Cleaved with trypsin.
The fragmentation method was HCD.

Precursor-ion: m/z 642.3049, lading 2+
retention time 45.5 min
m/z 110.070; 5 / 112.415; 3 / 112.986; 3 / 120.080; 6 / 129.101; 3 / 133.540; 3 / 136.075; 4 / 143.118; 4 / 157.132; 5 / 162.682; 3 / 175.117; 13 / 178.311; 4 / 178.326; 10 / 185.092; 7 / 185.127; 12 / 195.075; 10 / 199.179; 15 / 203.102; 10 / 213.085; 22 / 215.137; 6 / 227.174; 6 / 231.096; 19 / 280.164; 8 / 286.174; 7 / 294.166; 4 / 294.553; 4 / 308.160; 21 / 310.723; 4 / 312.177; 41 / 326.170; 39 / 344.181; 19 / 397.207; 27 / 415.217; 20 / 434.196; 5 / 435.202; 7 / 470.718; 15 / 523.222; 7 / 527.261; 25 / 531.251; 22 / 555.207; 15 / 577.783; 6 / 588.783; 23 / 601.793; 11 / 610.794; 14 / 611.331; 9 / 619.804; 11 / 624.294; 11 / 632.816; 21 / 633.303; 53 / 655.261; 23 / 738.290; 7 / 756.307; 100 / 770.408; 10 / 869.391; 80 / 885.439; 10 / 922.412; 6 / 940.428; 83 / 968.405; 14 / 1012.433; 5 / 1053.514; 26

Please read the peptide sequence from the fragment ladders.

The 2+ precursor at m/z 642.3049 corresponds to a neutral mass of 1282.595 Da.

The y series is read from the C-terminus and starts from water plus a proton (19.018):
y1 175.117: +156.099 = R
y2 312.177: +137.060 = H
y4 655.261: +343.084 = a gap, perhaps C(+125.05) + D
y5 756.307: +101.046 = T
y6 869.391: +113.084 = L/I
y7 940.428: +71.037 = A
y8 1053.514: +113.086 = L/I
Delta mass, final y ion to intact peptide (MH+): 230.09 = a gap, perhaps E + T

Beginning at a proton (1.007), read the b ions from the N-terminus:
b2 231.096: +230.089 = a gap, perhaps E + T
b3 344.181: +113.085 = L/I
b4 415.217: +71.036 = A

These steps get as far as <gap 230.089>LALT<gap 343.084>HR, leaving the gaps open. Any L could be I.

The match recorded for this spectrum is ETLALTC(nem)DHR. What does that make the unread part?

The gap of 230.089 is ET, calculated 230.090.
The gap of 343.084 is C(nem)D, calculated 343.084.
The whole peptide comes to 1282.598 Da, against 1282.595 measured.

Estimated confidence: very strong, 99%
Annotation:
110.07  Imm-H
157.13  internal LA-CO
175.12  y1
185.13  internal LA
203.10  a2
213.09  b2-H2O
215.14  internal TL
231.10  b2
286.17  internal TLA
294.17  y2-H2O
312.18  y2
326.17  b3-H2O
344.18  b3
397.21  b4-H2O
415.22  b4
435.20  y6++
470.72  y7++
527.26  y8++
577.78  y9++
633.30  p-H2O++
655.26  y4
738.29  y5-H2O
756.31  y5
869.39  y6
922.41  y7-H2O
940.43  y7
1053.51  y8